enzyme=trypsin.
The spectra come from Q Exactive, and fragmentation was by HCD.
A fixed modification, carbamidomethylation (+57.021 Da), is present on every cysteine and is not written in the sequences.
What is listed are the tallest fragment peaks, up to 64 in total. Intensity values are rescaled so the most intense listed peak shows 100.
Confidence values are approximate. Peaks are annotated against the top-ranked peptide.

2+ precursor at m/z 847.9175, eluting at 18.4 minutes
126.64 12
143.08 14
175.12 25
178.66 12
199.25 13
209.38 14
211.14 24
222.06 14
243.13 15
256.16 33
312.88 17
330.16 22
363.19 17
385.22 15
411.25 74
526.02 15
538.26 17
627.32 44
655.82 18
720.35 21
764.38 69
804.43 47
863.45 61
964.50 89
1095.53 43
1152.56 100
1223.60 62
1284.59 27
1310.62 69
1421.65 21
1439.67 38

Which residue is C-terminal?
That is arginine (R).

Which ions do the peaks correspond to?
m/z 175.12: y1 +R
m/z 411.25: y3 +HV
m/z 627.32: y5 +TD
m/z 764.38: y6 +H
m/z 863.45: y7 +V
m/z 964.50: y8 +T
m/z 1095.53: y9 +M
m/z 1152.56: y10 +G
m/z 1223.60: y11 +A
m/z 1310.62: y12 +S
m/z 655.82: y12 2+
m/z 1439.67: y13 +E
m/z 720.35: y13 2+
m/z 143.08: b2 +AA
m/z 256.16: b3 +L
m/z 385.22: b4 +E
m/z 1284.59: b13
m/z 1421.65: b14 +H
m/z 243.13: LE internal
m/z 330.16: LES internal

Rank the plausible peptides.
AALESAGMTVHTDHVR, 99%

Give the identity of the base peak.
It is y10 at m/z 1152.56: the last 10 residues (GMTVHTDHVR), charge 1+.

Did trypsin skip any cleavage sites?
No missed sites.